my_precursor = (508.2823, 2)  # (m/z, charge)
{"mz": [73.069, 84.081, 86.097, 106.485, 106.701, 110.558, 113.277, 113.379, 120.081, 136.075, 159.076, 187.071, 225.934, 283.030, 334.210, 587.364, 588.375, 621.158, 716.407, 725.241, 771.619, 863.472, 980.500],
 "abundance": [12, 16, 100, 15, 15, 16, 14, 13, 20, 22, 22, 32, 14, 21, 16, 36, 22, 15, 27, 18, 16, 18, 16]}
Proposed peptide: DALEWLIR
Confidence: 0.90
PTMs: none; Elemental formula: C47H74N12O13; Theoretical neutral mass: 1014.5498 Da; Error: +0.2 ppm
Fragment annotation: 86.097 imm(L/I); 159.076 a2; 187.071 b2; 587.364 y4; 716.407 y5

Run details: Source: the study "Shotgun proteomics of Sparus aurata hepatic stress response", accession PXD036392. Species of origin: Sparus aurata. Label-free shotgun proteomics of gilthead seabream liver to characterise the hepatic stress response. Three separate trials (overcrowding, repeated net handling with air exposure, and hypoxia) each compared a control group with a challenged group in triplicate tanks, with two fish sampled per tank. Recorded for this sample: material: liver; trial: overcrowding; time: 54 days. For digestion, trypsin was used. Spectra from Q Exactive.